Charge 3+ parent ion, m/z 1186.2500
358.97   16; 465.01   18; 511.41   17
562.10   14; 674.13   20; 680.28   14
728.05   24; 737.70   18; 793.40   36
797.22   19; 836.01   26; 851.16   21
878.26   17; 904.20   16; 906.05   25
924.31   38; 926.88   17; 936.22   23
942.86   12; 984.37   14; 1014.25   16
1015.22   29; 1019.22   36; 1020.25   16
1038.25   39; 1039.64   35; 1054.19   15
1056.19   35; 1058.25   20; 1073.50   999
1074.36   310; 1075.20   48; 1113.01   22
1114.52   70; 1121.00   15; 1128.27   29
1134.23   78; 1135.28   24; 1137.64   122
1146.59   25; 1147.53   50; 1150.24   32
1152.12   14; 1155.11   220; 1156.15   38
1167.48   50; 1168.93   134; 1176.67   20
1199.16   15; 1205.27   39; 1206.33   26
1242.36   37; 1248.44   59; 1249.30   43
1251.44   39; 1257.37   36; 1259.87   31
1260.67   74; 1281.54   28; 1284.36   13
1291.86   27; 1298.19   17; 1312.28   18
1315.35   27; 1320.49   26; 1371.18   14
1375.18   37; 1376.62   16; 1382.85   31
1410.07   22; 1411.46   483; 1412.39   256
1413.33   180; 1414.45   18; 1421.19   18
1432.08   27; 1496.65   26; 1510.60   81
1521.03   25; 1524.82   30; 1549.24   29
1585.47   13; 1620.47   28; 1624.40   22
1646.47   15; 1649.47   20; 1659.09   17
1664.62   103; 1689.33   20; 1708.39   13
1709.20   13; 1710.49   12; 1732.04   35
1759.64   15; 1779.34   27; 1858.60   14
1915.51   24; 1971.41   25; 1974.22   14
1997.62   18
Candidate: IAGGPLGEVEDPLYPGGSFDPLGLADDPEAFAELK, highly likely
Molecular formula: C162H242N36O54
Precursor mass error: -0.4 ppm
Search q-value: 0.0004
Neutral mass: 3555.728 Da
Order not fixed by the main ion series: I1-D11, P12-L13, P15-S18, F19-L24, D27-F31, A32-K35
Explained peaks:
ion	m/z
y21++	1073.50
b14	1411.46
b14 isotope	1412.39
y22++	1155.11
y10	1134.23
b13	1248.44
b24-H2O++	1167.48
b13 isotope	1249.30
y11	1205.27
b11	1038.25
y17++	924.31
y9	1019.22
y24++	1259.87
b31++	1549.24
y11 isotope	1206.33

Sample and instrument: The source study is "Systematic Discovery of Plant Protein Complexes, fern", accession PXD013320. Material from Ceratopteris richardii was analysed. Recorded for this sample: run type: fraction series; material: frond extract; extract: native extract, size exclusion chromatography. enzyme=trypsin. These spectra were measured on Orbitrap Fusion. Fragment masses are of low resolution, good to about 0.5 m/z.